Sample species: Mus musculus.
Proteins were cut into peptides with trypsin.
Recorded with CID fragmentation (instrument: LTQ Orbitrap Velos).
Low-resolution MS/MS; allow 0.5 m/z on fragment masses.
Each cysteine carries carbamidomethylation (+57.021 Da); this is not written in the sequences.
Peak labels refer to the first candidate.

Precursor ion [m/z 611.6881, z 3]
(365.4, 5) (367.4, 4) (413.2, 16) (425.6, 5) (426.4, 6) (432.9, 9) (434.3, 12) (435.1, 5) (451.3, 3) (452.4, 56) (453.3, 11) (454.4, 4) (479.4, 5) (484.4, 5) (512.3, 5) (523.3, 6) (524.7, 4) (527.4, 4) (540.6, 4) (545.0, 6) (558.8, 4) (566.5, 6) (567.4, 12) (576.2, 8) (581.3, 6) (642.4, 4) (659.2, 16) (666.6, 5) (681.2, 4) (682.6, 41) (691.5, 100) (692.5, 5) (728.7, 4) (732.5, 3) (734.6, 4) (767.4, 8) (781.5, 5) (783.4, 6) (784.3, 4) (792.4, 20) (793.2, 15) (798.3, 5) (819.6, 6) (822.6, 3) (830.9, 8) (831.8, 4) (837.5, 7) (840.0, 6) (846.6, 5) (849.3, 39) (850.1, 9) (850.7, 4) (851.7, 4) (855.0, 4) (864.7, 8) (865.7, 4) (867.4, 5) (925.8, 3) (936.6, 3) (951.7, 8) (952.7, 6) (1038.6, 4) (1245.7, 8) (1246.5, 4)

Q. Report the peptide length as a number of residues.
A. 16 residues in total.

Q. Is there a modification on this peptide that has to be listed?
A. Yes, it carries a heavy SILAC label on K1, a heavy SILAC label on R4 and a heavy SILAC label on K16.

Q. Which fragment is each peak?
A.
  432.9 y8++
  434.3 y4-H2O
  452.4 y4
  453.3 y4 iso1
  567.4 y5
  642.4 b5
  666.6 y6
  682.6 b12-H2O++
  691.5 b12++
  767.4 y7
  792.4 y14++
  830.9 b15-H2O++
  849.3 y15++
  864.7 y8
  865.7 y8 iso1

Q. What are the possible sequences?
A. K[Label:13C(6)15N(2)]LER[Label:13C(6)15N(4)]PPETPTVDPTVK[Label:13C(6)15N(2)]
Chance of being right: 99%
Alternatives: none found

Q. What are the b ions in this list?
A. b5 and b12.

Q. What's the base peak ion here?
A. The signal at m/z 691.5 is annotated b12++: the first 12 residues (KLERPPETPTVD), charge 2+.